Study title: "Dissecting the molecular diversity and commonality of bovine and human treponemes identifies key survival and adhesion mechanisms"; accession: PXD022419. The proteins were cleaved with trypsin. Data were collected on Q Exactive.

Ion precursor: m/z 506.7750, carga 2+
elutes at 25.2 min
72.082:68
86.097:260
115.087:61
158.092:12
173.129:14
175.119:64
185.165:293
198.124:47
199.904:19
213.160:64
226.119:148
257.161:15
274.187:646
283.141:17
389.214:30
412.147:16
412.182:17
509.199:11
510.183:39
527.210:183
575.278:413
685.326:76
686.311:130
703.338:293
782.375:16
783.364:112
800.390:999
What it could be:
1. IVPQGEDVR 99%
Monoisotopic mass: 1011.5349 Da
Intensity explained: 96%
Bond coverage: 6 of 8
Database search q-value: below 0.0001
Protein: Chaperone protein DnaK (dnaK, A0A0B7GVT9)
Observed mass: 1011.535 Da
Order not fixed by the main ion series: I1-V2, G5-E6
Assigned peaks: 800.390 = y7; 274.187 = y2; 575.278 = y5; 185.165 = a2; 703.338 = y6; 86.097 = imm. L/I; 527.210 = PQGED internal; 226.119 = PQ internal; 686.311 = y6-NH3; 783.364 = y7-NH3; 685.326 = y6-H2O; 72.082 = imm. V; 175.119 = y1; 213.160 = b2; 198.124 = PQ-CO internal; 389.214 = y3; 283.141 = PQG internal; 412.182 = PQGE internal; 782.375 = y7-H2O; 257.161 = y2-NH3; 158.092 = y1-NH3